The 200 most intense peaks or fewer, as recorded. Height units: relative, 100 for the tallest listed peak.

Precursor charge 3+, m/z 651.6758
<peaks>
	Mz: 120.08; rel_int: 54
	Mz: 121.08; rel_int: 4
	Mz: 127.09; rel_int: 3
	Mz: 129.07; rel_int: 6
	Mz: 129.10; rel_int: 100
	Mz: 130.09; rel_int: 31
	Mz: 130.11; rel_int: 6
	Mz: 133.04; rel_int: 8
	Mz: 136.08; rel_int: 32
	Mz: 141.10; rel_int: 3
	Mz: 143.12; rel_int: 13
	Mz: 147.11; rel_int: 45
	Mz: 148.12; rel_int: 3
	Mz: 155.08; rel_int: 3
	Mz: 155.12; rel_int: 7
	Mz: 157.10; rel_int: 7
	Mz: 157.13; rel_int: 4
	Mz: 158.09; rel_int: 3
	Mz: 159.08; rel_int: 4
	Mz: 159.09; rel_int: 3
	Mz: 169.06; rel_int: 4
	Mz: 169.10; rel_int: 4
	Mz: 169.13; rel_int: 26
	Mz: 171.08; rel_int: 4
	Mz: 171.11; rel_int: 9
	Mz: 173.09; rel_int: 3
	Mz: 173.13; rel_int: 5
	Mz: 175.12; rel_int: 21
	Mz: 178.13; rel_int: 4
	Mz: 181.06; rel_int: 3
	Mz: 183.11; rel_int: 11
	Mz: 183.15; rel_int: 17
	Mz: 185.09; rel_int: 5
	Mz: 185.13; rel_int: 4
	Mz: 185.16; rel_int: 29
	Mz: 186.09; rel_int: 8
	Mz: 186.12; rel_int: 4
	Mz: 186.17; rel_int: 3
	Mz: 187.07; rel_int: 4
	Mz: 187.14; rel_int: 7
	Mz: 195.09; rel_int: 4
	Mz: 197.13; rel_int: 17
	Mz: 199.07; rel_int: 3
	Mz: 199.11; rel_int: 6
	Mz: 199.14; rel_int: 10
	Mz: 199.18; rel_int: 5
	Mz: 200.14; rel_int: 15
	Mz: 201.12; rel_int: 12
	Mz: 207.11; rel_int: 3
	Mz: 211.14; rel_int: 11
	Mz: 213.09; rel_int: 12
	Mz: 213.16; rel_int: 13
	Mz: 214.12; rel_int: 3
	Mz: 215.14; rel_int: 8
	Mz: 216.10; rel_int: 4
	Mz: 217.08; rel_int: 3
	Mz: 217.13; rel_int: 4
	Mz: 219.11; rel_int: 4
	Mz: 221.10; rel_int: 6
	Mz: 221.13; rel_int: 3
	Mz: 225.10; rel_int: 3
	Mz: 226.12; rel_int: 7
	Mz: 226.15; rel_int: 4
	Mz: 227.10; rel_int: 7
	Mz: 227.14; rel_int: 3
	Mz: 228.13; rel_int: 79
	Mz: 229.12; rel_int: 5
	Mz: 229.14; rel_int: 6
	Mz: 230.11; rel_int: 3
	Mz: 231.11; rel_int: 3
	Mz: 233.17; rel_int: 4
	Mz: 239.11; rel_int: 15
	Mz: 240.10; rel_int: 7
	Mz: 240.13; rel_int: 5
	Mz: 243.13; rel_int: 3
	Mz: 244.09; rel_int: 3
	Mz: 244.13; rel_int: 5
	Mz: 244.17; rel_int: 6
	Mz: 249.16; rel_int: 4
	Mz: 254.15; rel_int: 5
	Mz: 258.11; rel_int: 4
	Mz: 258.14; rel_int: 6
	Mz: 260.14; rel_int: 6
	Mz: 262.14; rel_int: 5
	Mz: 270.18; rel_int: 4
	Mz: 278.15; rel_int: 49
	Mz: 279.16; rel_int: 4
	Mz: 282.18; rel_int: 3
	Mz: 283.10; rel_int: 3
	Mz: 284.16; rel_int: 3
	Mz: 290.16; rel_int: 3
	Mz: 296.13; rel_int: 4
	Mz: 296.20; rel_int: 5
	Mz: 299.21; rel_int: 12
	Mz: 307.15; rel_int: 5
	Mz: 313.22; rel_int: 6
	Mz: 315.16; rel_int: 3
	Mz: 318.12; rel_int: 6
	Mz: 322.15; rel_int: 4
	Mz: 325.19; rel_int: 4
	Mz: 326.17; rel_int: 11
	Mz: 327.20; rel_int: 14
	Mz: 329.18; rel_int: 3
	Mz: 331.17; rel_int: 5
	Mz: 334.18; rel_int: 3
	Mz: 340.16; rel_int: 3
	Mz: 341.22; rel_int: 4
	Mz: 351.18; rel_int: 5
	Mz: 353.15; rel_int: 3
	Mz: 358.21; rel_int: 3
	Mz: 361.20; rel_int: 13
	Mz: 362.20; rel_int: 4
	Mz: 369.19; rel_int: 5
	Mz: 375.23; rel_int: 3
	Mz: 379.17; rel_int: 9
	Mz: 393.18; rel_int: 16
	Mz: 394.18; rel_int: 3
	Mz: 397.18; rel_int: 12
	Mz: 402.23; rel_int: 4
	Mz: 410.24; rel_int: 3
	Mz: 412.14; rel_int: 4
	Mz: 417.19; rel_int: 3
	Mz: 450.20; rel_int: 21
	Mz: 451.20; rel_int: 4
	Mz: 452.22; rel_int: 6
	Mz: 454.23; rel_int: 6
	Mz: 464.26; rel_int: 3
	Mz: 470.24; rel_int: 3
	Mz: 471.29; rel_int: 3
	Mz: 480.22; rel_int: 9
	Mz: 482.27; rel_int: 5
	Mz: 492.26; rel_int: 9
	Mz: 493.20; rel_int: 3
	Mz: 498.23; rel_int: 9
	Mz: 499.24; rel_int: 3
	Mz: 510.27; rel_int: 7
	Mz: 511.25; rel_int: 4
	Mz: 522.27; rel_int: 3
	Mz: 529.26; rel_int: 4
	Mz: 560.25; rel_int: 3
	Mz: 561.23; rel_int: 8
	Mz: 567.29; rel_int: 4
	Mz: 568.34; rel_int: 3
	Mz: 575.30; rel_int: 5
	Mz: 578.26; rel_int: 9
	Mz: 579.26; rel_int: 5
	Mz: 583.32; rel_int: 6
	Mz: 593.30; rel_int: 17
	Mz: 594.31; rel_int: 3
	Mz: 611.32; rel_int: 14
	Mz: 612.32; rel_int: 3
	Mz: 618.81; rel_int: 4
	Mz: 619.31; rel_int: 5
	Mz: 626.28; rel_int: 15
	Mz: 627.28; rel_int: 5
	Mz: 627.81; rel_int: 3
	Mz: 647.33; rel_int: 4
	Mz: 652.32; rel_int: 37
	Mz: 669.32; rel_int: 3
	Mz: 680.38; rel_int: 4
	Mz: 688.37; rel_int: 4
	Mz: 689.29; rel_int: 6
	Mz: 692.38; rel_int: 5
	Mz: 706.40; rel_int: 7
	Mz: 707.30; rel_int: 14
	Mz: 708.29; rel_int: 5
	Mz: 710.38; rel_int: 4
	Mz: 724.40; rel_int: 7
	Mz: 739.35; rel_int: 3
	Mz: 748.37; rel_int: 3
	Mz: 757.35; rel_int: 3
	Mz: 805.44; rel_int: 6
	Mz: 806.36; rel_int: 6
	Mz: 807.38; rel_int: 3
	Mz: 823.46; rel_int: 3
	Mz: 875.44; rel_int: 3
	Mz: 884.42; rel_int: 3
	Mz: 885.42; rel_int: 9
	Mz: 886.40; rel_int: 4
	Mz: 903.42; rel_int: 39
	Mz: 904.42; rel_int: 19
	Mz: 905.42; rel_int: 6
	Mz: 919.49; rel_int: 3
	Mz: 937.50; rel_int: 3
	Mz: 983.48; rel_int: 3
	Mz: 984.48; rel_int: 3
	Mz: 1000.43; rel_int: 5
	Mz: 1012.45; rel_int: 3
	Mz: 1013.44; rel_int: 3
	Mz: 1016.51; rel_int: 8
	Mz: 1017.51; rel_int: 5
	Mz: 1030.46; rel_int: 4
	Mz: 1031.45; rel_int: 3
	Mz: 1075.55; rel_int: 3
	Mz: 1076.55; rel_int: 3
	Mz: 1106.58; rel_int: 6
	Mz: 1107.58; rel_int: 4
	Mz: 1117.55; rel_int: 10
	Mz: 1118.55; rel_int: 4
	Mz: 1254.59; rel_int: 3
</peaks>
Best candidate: GGIVLTGTHTLPVEQGN(deam)MK - 99%
Modified residues: deamidation on N17
Order taken from the database: G1-I3, L5-T8, P12-V13
Peak identities: 129.10 = y1-H2O | 130.09 = y1-NH3 | 130.11 = y1-H2O isotope | 147.11 = y1 | 148.12 = y1 isotope | 200.14 = a3 | 228.13 = b3 | 229.14 = b3 isotope | 260.14 = y2-H2O | 270.18 = int(GIV) | 278.15 = y2 | 279.16 = y2 isotope | 299.21 = a4 | 326.17 = int(PVE) | 327.20 = b4 | 393.18 = y3 | 394.18 = y3 isotope | 397.18 = int(TGTH) | 450.20 = y4 | 452.22 = y8 2+ | 454.23 = int(PVEQ) | 511.25 = int(PVEQG) | 561.23 = y5-NH3 | 578.26 = y5 | 618.81 = y11-H2O 2+ | 619.31 = y11-H2O 2+ isotope | 626.28 = int(PVEQGN(deam)) | 627.28 = int(PVEQGN(deam)) isotope | 627.81 = y11 2+ | 669.32 = y12-H2O 2+ | 689.29 = y6-H2O | 707.30 = y6 | 708.29 = y6 isotope | 748.37 = y14-H2O 2+ | 885.42 = y8-H2O | 886.40 = y8-NH3 | 903.42 = y8 | 904.42 = y8 isotope | 905.42 = y8 2nd isotope | 1016.51 = y9 | 1017.51 = y9 isotope | 1117.55 = y10 | 1118.55 = y10 isotope

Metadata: Digestion of the proteins employed trypsin. Instrument for these spectra: Q Exactive.